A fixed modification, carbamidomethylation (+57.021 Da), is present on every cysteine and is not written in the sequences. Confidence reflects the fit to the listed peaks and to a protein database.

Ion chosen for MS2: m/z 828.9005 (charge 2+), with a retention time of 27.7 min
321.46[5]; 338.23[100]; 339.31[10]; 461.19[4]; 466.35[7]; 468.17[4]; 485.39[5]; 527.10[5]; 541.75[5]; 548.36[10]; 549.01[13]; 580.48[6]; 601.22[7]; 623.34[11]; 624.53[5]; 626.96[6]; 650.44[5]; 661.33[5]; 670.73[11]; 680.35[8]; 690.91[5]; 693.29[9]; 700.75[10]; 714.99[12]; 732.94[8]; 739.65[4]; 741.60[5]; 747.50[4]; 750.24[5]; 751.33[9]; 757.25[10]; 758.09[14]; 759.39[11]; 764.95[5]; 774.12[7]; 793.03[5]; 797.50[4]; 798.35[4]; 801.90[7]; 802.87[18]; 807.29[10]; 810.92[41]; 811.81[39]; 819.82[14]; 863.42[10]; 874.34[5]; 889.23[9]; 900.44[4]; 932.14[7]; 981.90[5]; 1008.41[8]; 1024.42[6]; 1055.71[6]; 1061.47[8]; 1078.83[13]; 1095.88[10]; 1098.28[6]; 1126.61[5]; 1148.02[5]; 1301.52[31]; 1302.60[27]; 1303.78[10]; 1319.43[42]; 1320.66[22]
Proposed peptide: EIGFDNTEKGLDYR - 90%
Precursor mass error: +4.4 ppm
Bonds covered: 3 of 13
Measured neutral mass: 1655.786 Da
Order taken from the database: E1-E8, G10-D12, Y13-R14
Fragment annotation: y2 338.23, y4-H2O or y9 2+ 548.36, y5 623.34, y5 M+1 624.53, y6 751.33, b7-H2O 759.39, prec-H2O 2+ 819.82, y7-NH3 863.42, b12-H2O 1301.52, b12 1319.43

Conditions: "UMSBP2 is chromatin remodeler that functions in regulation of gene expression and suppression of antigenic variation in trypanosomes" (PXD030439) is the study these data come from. Sample from Trypanosoma brucei. The sample: material: cell lysate; treatment: affinity pull-down with TbUMSBP2 bait; extract: high-salt eluate, SDS-PAGE gel band, tryptic digest. Cleavage enzyme: trypsin. Fragmentation: CID; instrument: LTQ Orbitrap. Low-resolution MS/MS; allow 0.5 m/z on fragment masses.